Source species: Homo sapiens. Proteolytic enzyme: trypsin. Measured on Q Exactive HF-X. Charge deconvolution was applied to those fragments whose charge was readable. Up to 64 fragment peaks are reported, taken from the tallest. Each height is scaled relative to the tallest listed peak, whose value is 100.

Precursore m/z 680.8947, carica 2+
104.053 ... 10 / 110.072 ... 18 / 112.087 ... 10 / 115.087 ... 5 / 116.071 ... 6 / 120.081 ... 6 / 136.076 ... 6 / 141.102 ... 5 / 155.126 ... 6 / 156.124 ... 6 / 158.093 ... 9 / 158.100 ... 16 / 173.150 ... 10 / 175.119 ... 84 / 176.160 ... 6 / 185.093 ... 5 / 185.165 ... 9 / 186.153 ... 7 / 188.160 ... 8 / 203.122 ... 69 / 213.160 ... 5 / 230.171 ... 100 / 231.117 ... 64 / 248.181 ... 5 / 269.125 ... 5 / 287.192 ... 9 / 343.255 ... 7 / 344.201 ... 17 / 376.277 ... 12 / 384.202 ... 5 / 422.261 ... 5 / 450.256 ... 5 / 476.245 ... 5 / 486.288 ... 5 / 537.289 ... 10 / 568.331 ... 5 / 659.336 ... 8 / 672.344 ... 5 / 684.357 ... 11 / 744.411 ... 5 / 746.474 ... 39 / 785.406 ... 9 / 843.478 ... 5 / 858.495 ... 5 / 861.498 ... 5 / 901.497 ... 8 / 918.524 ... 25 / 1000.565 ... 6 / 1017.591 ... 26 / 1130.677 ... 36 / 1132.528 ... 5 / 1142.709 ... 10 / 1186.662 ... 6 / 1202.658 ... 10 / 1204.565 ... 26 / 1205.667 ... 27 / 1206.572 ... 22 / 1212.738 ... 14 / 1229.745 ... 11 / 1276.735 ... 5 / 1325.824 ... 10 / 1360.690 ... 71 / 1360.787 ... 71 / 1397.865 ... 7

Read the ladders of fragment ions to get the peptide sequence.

The neutral mass of the precursor (m/z 680.8947, 2+) is 1359.775 Da.

The y-ion series, read from the C-terminus, with a start of 19.018 (water plus a proton):
y1 175.119: +156.101 = R
y(n) 746.474: +571.355 = an unassigned stretch
y(n) 861.498: +115.024 = D
y(n) 918.524: +57.026 = G
y(n) 1017.591: +99.067 = V
y(n) 1130.677: +113.086 = L/I
y(n) 1229.745: +99.068 = V
Taking the last y ion from MH+ leaves 131.04 = M

For the b series, read from the N-terminus and start from a proton (1.007):
b2 231.117: +230.110 = a mass that would fit E + T, or M + V
b3 344.201: +113.084 = L/I

Sequence with mass gaps: MVLVGD<571.355>R. Leu and Ile weigh the same, so both are written L.

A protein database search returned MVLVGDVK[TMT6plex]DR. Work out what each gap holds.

The gap of 571.355 is VK[TMT6plex]D, calculated 571.353.
Calculated mass 1359.775 Da; observed 1359.775 Da.

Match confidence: firm, 99%
Marked peaks: [(175.12, "y1"), (746.47, "y4"), (861.50, "y5"), (918.52, "y6"), (1017.59, "y7"), (1130.68, "y8"), (1229.75, "y9"), (231.12, "b2"), (344.20, "b3"), (158.09, "y1-NH3"), (901.50, "y6-NH3"), (1000.57, "y7-NH3"), (203.12, "a2"), (1360.79, "p"), (185.17, "int. VL-CO"), (213.16, "int. VL"), (104.05, "imm M"), (112.09, "imm R-NH3"), (230.17, "whole tag")]